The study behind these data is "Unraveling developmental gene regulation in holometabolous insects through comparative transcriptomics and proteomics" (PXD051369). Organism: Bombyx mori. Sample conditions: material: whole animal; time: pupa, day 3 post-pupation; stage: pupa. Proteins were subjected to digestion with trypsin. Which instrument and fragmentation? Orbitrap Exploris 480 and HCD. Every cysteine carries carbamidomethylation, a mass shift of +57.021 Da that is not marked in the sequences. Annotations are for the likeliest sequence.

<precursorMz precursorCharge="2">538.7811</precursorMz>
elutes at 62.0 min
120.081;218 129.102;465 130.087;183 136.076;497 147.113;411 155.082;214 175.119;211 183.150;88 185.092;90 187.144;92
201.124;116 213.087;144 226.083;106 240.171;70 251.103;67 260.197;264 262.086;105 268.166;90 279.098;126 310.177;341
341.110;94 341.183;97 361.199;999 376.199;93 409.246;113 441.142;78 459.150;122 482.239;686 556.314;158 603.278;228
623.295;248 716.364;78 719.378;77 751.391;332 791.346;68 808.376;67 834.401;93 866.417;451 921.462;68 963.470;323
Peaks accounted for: 175.119 [y1 +R]; 361.199 [y2 +W]; 623.295 [y4 +FD]; 751.391 [y5 +K]; 376.199 [y5^2+]; 866.417 [y6 +D]; 963.470 [y7 +P]; 482.239 [y7^2+]; 716.364 [b6]; 183.150 [a2]; 185.092 [internal-PD-28]; 213.087 [internal-PD]; 341.183 [internal-PDK]; 603.278 [internal-PDKFD]; 120.081 [Imm-F]
Peptide candidates:
1) IPDKFDWR	99%
Mods: none
Share of listed intensity explained: 51%
Backbone bonds with an ion: 6 of 7
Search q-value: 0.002
Observed mass: 1075.548 Da